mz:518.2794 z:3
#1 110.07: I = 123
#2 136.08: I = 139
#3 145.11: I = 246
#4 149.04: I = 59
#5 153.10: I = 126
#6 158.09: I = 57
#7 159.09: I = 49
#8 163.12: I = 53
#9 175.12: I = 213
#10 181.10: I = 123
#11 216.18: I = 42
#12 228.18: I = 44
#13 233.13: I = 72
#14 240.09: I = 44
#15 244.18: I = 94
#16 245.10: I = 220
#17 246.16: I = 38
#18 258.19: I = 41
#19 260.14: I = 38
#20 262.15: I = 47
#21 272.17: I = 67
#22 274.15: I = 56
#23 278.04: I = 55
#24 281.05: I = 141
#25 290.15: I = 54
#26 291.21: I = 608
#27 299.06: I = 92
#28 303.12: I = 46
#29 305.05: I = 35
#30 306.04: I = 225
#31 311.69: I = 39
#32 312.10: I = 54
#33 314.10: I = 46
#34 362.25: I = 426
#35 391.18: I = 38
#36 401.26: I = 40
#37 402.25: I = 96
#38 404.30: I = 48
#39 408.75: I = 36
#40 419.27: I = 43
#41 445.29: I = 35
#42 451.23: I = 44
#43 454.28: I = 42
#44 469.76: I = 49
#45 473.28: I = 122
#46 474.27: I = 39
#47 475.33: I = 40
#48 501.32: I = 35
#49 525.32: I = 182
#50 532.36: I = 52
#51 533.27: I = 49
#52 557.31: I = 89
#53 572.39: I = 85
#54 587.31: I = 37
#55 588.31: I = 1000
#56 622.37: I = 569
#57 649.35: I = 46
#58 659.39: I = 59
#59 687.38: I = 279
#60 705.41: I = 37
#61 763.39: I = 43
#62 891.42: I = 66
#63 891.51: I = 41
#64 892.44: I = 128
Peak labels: 291.21 is y1 +K[+144.1021], 362.25 is y2 +A, 525.32 is y3 +Y, 622.37 is y4 +P, 311.69 is y4(2+), 244.18 is b1 +[+144.1021]-V, 402.25 is b3 +TG, 473.28 is b4 +A, 588.31 is b5 +D, 687.38 is b6 +V, 705.41 is y5-64, 216.18 is a1, 445.29 is a4, 659.39 is a6, 245.10 is int. PM[+15.9949], 136.08 is Imm-Y, 145.11 is tag ion
Interpretation: [+144.1021]-VTGADVPM[+15.9949]PYAK[+144.1021] (99%)
Modifications: an iTRAQ 4-plex tag on the N-terminus, oxidation on M8 and an iTRAQ 4-plex tag on K12; Cleavages seen: 9 of 11; Stretches of unproven order: T2-G3, P7-M8

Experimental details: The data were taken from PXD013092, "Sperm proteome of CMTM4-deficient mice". Sample origin: Mus musculus. The sample: material: sperm; itraq mix: Cmtm4 knockout and wild type. Cleavage enzyme: trypsin. The measurements were made on Q Exactive.